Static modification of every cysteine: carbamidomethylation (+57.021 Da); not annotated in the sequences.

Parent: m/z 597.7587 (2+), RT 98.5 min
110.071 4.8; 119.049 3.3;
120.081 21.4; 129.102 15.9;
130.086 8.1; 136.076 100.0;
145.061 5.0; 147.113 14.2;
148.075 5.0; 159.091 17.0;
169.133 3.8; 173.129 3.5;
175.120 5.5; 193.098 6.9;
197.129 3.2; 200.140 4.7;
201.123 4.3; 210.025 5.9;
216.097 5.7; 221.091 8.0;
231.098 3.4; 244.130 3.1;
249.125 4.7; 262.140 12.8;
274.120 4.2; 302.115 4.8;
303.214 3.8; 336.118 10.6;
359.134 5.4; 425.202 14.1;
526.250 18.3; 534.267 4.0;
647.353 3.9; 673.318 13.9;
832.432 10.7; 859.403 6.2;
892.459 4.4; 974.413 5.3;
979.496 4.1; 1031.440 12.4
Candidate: YGDWFTYDK
Chance of being right: 0.99
Also possible: none found
Mods: none
Monoisotopic mass: 1193.5029 Da
Explained intensity: 76%
Bond coverage: 8 of 8
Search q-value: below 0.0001
Protein: Phospholipase B-like (DPMN_083818, A0A9D4BIT9)
Protein positions: 395-403
Order not shown by the fragments: none
Peak identities:
y1+ +K: 147.113
y2+ +D: 262.140
y3+ +Y: 425.202
y4+ +T: 526.250
y5+ +F: 673.318
y6+ +W: 859.403
y8+ +GD: 1031.440
b2+ +YG: 221.091
b3+ +D: 336.118
y1-H2O+: 129.102
y1-NH3+: 130.086
y2-H2O+: 244.130
a2+: 193.098
int. FT: 249.125
int. DW-CO: 274.120
int. DW: 302.115
int. GDW: 359.134
F immonium: 120.081
Y immonium: 136.076
W immonium: 159.091

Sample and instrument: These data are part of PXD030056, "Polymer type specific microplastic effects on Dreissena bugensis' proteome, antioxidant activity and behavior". Sample organism: Dreissena rostriformis bugensis. Recorded for this sample: material: digestive gland. The protease used was trypsin. These spectra were measured on Q Exactive HF-X.